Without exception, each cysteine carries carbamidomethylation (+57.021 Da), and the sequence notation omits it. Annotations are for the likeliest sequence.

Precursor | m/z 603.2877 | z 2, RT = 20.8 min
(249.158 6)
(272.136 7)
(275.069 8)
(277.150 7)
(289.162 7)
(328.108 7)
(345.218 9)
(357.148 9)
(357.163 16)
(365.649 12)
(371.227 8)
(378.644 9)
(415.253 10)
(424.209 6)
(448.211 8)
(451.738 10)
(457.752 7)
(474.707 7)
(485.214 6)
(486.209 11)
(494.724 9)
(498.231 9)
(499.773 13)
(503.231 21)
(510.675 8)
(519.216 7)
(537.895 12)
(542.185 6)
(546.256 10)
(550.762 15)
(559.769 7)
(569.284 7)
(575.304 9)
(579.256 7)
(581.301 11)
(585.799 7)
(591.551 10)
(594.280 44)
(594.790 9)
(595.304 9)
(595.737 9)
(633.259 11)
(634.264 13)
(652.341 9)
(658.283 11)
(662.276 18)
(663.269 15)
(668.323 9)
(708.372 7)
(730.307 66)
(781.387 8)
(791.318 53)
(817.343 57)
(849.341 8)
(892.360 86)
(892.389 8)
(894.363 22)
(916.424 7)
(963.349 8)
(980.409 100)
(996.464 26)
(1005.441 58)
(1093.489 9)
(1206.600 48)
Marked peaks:
* 272.136 = y_2-H2O
* 415.253 = b_4
* 494.724 = y_8-NH3^2
* 503.231 = y_8^2
* 550.762 = y_9-H2O^2
* 559.769 = y_9^2
* 594.280 = parent-H2O^2
* 662.276 = y_5
* 791.318 = y_6
* 892.360 = y_7
* 916.424 = b_8
* 1005.441 = y_8
Shortlist:
1) SLLTEENEDR	99%
PTMs: none | Formula: C48H80N14O22 | Bond coverage: 6 of 9 | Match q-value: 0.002 | Taxon: Caulobacter vibrioides | Observed mass: 1204.561 Da | Order not shown by the fragments: E6-E8, D9-R10

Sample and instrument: Source species: Caulobacter vibrioides NA1000. Digestion was done with trypsin. Spectrometer: timsTOF Pro.